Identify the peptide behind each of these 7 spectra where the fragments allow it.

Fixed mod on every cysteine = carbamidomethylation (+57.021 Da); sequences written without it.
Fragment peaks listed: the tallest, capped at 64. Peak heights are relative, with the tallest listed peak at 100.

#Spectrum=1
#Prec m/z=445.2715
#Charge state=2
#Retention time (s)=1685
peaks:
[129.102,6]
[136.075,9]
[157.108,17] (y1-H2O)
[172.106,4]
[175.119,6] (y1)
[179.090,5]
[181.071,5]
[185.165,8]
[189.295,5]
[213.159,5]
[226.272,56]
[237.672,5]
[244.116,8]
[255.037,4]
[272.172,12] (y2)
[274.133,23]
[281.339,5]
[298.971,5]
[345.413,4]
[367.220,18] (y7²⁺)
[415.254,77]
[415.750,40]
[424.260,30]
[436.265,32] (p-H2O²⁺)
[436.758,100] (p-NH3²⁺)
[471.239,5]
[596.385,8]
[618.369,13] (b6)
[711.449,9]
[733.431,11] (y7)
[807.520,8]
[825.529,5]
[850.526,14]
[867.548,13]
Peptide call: RAPPPVPR - tentative

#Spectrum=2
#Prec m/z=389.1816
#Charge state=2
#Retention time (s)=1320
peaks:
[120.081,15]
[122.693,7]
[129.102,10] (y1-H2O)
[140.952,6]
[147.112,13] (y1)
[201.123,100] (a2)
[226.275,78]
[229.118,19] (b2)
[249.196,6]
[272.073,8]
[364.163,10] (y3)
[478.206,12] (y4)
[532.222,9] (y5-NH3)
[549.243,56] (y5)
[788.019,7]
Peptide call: DLANGCK - good
Modified residues: only the fixed ones | Intensity explained: 64%

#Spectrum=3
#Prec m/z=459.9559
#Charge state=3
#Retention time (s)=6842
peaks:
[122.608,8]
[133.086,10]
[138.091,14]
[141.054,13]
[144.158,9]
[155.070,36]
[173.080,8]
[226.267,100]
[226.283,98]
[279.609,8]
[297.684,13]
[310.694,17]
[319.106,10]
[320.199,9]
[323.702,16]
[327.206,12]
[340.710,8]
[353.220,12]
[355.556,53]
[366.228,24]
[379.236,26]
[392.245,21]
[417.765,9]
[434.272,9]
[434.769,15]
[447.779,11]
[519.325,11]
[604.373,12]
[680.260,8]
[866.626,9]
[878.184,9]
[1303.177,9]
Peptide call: none found

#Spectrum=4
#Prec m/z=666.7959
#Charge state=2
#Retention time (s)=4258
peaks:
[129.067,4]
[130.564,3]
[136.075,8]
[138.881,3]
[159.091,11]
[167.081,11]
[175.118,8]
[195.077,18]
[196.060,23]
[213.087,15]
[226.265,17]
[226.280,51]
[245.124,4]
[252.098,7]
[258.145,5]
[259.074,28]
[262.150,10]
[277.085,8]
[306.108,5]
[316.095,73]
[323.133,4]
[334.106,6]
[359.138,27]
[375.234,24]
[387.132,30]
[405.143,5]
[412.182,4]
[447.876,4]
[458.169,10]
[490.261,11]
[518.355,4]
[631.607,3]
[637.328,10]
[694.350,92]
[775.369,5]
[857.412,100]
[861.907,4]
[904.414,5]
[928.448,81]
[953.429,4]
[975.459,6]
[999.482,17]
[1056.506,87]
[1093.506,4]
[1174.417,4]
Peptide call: no confident match

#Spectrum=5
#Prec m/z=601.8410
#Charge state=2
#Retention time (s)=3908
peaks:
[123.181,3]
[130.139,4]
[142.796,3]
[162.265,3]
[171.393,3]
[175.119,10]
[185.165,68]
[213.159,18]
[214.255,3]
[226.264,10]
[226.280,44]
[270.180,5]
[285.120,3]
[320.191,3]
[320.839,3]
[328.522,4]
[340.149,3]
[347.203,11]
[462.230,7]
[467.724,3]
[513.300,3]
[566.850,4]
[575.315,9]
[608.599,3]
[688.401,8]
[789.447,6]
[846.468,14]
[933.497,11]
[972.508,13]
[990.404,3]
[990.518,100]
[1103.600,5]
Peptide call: none found

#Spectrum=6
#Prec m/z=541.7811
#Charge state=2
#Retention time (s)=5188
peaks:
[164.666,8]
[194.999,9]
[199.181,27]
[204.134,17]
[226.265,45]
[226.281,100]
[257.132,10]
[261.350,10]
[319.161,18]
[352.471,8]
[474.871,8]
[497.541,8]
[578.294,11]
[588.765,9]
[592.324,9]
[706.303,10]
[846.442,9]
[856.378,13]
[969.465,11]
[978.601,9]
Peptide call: unidentified

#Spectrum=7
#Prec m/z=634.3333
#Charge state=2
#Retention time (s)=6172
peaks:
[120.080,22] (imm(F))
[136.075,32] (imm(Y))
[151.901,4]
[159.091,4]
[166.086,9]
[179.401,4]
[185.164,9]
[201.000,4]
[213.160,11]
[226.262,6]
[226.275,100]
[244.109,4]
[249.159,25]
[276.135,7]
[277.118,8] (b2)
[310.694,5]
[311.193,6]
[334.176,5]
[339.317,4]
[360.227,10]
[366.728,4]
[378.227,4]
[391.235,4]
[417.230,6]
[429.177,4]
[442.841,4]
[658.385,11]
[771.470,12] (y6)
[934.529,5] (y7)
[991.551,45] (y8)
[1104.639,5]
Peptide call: EFGYHIAFKR - tentative

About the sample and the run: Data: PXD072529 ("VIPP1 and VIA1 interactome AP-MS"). The study covers Synechocystis sp. PCC 6803 and Chlamydomonas reinhardtii. Digitonin lysis, anti-VIPP1 (Protein A Dynabeads) or anti-FLAG M2 immunoprecipitation, SDS-PAGE, in-gel reduction, alkylation and trypsin digestion; nano-LC C18 with Orbitrap Exploris 480 FAIMS DDA or Orbitrap Astral DIA. Sample details: extract: co-immunoprecipitation eluate, in-gel trypsin digest. Digestion protease: trypsin. MS2 fragmentation method: HCD.